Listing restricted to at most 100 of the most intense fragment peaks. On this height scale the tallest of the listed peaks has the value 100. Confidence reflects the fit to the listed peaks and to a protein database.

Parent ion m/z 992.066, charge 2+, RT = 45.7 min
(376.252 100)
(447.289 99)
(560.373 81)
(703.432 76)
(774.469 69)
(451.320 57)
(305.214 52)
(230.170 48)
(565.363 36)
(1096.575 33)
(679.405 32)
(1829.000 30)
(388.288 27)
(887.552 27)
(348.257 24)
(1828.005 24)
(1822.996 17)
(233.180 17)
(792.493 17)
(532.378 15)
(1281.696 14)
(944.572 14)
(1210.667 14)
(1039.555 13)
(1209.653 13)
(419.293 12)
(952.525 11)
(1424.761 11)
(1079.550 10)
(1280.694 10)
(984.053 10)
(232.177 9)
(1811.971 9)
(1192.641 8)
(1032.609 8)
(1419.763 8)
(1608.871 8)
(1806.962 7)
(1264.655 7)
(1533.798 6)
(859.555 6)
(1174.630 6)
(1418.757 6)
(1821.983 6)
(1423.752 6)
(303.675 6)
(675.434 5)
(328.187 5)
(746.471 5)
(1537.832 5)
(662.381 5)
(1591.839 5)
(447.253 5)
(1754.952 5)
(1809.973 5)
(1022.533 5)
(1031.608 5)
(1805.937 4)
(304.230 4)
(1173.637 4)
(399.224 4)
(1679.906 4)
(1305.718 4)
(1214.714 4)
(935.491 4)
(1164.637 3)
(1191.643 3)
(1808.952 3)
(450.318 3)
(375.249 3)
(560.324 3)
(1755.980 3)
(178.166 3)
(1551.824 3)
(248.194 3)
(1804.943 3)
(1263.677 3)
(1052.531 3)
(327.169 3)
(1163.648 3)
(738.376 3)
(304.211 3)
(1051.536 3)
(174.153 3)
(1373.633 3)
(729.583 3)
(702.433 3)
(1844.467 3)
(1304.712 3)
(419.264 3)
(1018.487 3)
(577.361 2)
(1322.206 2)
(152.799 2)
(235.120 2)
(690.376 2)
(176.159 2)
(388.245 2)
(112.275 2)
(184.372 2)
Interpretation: [TMTpro]-AALE[Methyl]ALGSC[Carbamidomethyl]LNNK[TMTpro]
Match probability: 90%
Modified residues: a TMTpro tag on the N-terminus, methylation on E4, carbamidomethylation on C9 and a TMTpro tag on K13 | Formula: C73[13C]14H149N19[15N]4O26S | Calculated monoisotopic mass: 1982.1116 Da | Bond coverage: 12 of 12 | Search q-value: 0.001 | Protein: Serine hydroxymethyltransferase, mitochondrial (SHMT2, P34897) | Residues: 83-95 | Protein's organism: Homo sapiens | Observed mass: 1982.117 Da | Residues the ladder does not order: none
Assignments: 305.214 -> cleaved tag; 328.187 -> internal ALE[Methyl]; 348.257 -> a1; 376.252 -> b1; 399.224 -> internal ALE[Methyl]A; 419.293 -> a2; 447.289 -> b2; 451.320 -> y1; 532.378 -> a3; 560.373 -> b3; 565.363 -> y2; 662.381 -> y3-NH3; 675.434 -> a4; 679.405 -> y3; 703.432 -> b4; 746.471 -> a5; 774.469 -> b5; 792.493 -> y4; 859.555 -> a6; 887.552 -> b6; 935.491 -> y5-NH3; 944.572 -> b7; 952.525 -> y5; 1022.533 -> y6-NH3; 1031.608 -> b8; 1039.555 -> y6; 1079.550 -> y7-NH3; 1096.575 -> y7; 1163.648 -> a9; 1173.637 -> b9-H2O; 1191.643 -> b9; 1192.641 -> y8-NH3; 1209.653 -> y8; 1210.667 -> y8 isotope; 1263.677 -> y9-NH3; 1280.694 -> y9; 1281.696 -> y9 isotope; 1304.712 -> b10; 1305.718 -> b10 isotope; 1418.757 -> b11; 1419.763 -> b11 isotope; 1423.752 -> y10

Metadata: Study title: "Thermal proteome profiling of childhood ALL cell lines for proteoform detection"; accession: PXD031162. Origin (species): Homo sapiens. Thermal proteome profiling of 20 childhood B cell precursor acute lymphoblastic leukemia cell lines was used to detect functional proteoform groups from peptide melting curves and to link proteoform thermal stability to drug sensitivity. Each TMTpro 16-plex set combines eight heating temperatures (41–63 °C) of two cell lines and was deeply fractionated by HiRIEF before LC-MS/MS. Sample details: material: cells; health: childhood B cell precursor acute lymphoblastic leukemia; extract: soluble protein after heat treatment; fraction: 56. Digested with trypsin. Instrument: Q Exactive HF (fragmentation by HCD).